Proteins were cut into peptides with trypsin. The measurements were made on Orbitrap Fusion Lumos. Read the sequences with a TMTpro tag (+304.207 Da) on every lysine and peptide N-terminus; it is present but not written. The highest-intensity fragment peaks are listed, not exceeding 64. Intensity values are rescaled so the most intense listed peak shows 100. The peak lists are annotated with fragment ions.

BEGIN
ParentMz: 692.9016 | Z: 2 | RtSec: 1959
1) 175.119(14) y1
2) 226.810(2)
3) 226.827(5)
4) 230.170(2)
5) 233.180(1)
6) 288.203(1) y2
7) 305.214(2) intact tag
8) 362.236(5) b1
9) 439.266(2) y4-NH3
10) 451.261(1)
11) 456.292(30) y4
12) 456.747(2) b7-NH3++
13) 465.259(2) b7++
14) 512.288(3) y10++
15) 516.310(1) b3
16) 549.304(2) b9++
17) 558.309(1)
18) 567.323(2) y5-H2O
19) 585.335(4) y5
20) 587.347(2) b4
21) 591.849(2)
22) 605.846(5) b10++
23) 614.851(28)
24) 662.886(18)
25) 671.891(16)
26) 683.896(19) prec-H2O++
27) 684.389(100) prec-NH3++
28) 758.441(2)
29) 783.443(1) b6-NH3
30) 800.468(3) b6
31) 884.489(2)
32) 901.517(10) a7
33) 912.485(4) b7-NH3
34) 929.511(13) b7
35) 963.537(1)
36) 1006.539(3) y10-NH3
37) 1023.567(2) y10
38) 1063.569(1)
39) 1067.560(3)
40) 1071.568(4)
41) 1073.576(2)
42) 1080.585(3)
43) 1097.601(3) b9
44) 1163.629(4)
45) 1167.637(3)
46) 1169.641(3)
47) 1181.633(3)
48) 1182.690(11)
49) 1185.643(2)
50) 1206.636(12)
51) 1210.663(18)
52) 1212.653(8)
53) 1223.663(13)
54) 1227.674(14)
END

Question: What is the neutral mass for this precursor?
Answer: 1383.789 Da, obtained as 2 × (m/z − 1.00728).

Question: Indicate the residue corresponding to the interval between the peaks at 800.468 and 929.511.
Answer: The gap is 129.043, which matches glutamate (E), residue mass 129.043.

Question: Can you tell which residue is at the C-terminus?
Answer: Arginine (R)

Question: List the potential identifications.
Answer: GPGAGREPAIR 99%

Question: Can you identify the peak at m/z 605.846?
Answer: Peak m/z 605.846 -> b10++: the first 10 residues (GPGAGREPAI), charge 2+.